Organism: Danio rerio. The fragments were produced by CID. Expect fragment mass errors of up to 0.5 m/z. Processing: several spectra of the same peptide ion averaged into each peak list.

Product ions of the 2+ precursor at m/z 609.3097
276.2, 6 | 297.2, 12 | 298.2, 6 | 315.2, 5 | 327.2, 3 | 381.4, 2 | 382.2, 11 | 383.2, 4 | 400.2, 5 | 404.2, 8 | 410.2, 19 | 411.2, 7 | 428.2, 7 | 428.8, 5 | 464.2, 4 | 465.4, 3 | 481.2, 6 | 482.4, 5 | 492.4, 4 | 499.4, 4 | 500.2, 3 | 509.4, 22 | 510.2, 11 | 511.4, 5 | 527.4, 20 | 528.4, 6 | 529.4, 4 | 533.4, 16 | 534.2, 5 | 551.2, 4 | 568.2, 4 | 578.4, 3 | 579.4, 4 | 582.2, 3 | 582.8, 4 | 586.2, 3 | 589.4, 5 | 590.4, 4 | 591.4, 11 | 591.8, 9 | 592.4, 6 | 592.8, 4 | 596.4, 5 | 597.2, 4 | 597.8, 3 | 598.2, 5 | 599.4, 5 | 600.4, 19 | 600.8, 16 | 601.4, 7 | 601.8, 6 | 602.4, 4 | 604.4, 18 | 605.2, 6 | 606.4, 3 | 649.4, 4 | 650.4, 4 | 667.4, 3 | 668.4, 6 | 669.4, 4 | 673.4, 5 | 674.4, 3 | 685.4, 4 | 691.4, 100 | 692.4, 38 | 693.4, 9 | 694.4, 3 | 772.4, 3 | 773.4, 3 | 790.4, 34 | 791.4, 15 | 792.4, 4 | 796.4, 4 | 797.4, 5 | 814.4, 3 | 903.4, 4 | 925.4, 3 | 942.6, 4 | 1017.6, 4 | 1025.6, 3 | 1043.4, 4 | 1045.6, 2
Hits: {"EANLVSAEQTR": "99%"}
Modified residues: none; Chemical formula: C49H84N16O20; Theoretical neutral mass: 1216.6048 Da; Cleavages seen: 9 of 10
Annotated peaks: {"y2": 276.2, "y3": 404.2, "y4": 533.4, "y5": 604.4, "y6": 691.4, "y7": 790.4, "y9": 1017.6, "b3": 315.2, "b4": 428.2, "b5": 527.4, "b7": 685.4, "b8": 814.4, "b9": 942.6, "b10": 1043.4, "y6-H2O": 673.4, "y7-H2O": 772.4, "b3-H2O": 297.2, "b4-H2O": 410.2, "b6-H2O": 596.4, "b7-H2O": 667.4, "b7-NH3": 668.4, "b8-H2O": 796.4, "b8-NH3": 797.4, "b9-NH3": 925.4, "b10-H2O": 1025.6, "a4": 400.2, "b5-H2O or y9^2": 509.4, "parent-H2O^2": 600.4, "b5 M+1": 528.4, "y6 M+1": 692.4, "y7 M+1": 791.4}